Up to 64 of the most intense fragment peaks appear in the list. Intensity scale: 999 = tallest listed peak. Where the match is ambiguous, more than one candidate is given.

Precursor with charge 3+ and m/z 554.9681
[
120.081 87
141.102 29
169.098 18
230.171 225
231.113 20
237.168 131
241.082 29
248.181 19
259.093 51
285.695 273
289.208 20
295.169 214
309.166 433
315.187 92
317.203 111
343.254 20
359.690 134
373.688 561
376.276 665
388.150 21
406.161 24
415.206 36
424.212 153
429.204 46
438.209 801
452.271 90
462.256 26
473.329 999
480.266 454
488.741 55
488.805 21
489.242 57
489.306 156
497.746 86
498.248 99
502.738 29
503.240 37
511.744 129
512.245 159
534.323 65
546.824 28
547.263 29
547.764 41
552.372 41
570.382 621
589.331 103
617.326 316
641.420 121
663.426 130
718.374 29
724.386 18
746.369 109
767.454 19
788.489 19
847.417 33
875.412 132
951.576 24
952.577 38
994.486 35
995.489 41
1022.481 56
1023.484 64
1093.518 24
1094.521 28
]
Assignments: 376.276: y1 +K[TMT6plex], 473.329: y2 +P, 237.168: y2^2+, 570.382: y3 +P, 285.695: y3^2+, 641.420: y4 +A, 788.489: y5 +F, 317.203: b1 +[TMT6plex]-S, 480.266: b2 +Y, 617.326: b3 +H, 309.166: b3^2+, 746.369: b4 +E, 373.688: b4^2+, 875.412: b5 +E, 438.209: b5^2+, 1022.481: b6 +F, 511.744: b6^2+, 1093.518: b7 +A, 547.263: b7^2+, 552.372: y3-H2O, 462.256: b2-H2O, 429.204: b5-H2O^2+, 502.738: b6-H2O^2+, 289.208: a1, 452.271: a2, 589.331: a3, 718.374: a4, 847.417: a5, 994.486: a6, 141.102: int(AP-CO), 169.098: int(AP), 241.082: int(EE-H2O), 259.093: int(EE), 388.150: int(EEF-H2O), 406.161: int(EEF), 120.081: Imm-F, 230.171: cleaved tag, 512.245: b6^2+ iso1, 995.489: a6 iso1, 1023.484: b6 iso1, 1094.521: b7 iso1
Candidates, best first:
1. [TMT6plex]-SYHEEFAPPK[TMT6plex] (prob. 99%)
Mods: a TMT 6/10/11-plex tag on the N-terminus and a TMT 6/10/11-plex tag on K10 | Share of listed intensity explained: 82% | Cleavages seen: 9 of 9 | Measured neutral mass: 1661.882 Da

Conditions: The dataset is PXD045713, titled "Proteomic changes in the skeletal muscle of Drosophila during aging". Material from Drosophila melanogaster was analysed. The sample: run type: fraction series; strain: w1118; material: thorax (skeletal muscle), male; mixed conditions: age 1 week and 8 weeks; fraction: 12. The digest was prepared with trypsin. Data were collected with HCD fragmentation on Orbitrap Fusion.